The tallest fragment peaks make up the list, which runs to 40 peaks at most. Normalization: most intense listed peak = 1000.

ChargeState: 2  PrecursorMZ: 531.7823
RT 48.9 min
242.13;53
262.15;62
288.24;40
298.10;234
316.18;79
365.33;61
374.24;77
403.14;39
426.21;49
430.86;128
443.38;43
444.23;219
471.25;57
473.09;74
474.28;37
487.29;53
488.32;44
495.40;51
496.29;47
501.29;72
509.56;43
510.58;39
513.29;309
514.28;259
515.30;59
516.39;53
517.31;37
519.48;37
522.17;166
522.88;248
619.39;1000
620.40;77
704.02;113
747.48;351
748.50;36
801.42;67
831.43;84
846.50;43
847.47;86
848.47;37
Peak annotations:
m/z 262.15: y_2 +SR
m/z 619.39: y_5 +PFL
m/z 747.48: y_6 +Q
m/z 374.24: y_6++
m/z 430.86: y_7++ +I
m/z 316.18: b_3 +DSI
m/z 444.23: b_4 +Q
m/z 801.42: b_7 +PFL
m/z 298.10: b_3-H2O
m/z 426.21: b_4-H2O
m/z 288.24: a_3
m/z 513.29: a_5
m/z 522.88: precursor-H2O++
m/z 620.40: y_5 isotope
m/z 748.50: y_6 isotope
Matches: {"DSIQPFLSR": 0.99}
Modifications: none; Elemental formula: C47H75N13O15; Calculated mass: 1061.5506 Da; Precursor error: -0.5 ppm; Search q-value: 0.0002; Protein: Orotidine 5'-phosphate decarboxylase (pyrF, A0A8T5C813); Protein positions: 123-131; Measured neutral mass: 1061.550 Da; Order not shown by the fragments: D1-S2, P5-L7, S8-R9

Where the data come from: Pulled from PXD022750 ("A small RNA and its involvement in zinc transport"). organism=Haloferax volcanii. The sample: strain: H66; genotype: wild type; material: cells; extract: cytosolic fraction; medium: Hv-Ca medium with uracil; time: exponential phase (OD650 0.6-0.74). Proteins were subjected to digestion with trypsin. The fragmentation method was CID, and the measurements were made on LTQ Orbitrap Velos. Expect fragment mass errors of up to 0.5 m/z.